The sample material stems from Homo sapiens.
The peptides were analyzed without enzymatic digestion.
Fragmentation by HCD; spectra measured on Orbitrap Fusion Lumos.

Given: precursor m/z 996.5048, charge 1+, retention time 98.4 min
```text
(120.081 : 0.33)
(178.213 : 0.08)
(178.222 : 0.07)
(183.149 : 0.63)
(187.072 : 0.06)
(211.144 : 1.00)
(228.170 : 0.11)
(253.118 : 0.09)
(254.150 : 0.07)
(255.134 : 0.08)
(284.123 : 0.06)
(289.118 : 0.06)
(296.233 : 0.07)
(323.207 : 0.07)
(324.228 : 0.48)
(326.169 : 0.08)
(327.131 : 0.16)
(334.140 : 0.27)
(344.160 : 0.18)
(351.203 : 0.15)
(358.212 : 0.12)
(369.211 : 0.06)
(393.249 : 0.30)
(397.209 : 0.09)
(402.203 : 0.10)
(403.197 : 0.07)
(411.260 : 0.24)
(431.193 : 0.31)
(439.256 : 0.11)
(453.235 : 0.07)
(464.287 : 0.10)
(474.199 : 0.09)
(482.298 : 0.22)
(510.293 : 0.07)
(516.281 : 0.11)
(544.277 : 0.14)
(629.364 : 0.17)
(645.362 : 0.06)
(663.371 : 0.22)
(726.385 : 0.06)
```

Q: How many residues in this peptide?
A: Residue count: 9.

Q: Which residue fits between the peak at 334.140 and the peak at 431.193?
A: For a gap of 97.053, the match is proline (P), with residue mass 97.053.

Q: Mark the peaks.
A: {"y2": 253.12, "y4": 453.24, "y6": 663.37, "b2": 187.07, "b3": 334.14, "b4": 431.19, "b5": 544.28, "y6-18": 645.36, "b7-18": 726.39, "a4": 403.20, "a5": 516.28, "internal PLL": 324.23, "internal FPL": 358.21, "internal PLLS": 411.26, "internal PLLSA": 482.30, "F immonium": 120.08}

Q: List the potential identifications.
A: DAFPLLSAY
Confidence: almost certain, 99%